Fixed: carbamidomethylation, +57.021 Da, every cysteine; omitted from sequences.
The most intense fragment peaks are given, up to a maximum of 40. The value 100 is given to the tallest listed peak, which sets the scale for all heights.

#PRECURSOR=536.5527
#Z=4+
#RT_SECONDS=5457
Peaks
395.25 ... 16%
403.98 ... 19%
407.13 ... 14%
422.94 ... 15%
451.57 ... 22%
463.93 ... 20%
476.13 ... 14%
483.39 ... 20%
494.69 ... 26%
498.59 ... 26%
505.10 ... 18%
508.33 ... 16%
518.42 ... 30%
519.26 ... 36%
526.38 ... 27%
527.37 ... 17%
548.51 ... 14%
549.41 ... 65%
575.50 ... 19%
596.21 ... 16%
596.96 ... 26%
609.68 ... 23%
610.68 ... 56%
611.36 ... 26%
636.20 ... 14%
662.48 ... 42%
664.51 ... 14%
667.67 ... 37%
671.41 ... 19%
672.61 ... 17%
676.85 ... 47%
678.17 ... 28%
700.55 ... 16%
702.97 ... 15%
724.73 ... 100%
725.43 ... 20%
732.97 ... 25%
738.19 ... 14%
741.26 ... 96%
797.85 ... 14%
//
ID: K(+8)K(+8)DALTYIENCELPVVVK(+8)
ID confidence: low
Not ruled out: none
Observed mass: 2142.182 Da
Peak identities:
y5 549.41
y6 662.48
b10²⁺ 596.96
b11²⁺ 676.85
b12²⁺ 741.26
b13²⁺ 797.85

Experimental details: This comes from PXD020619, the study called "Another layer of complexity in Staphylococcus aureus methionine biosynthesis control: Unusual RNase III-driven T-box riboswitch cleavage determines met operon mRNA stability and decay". The sample was prepared from Staphylococcus aureus subsp. aureus str. Newman. Protease for the digest: trypsin. Fragmented using CID. Fragment masses are of low resolution, good to about 0.5 m/z.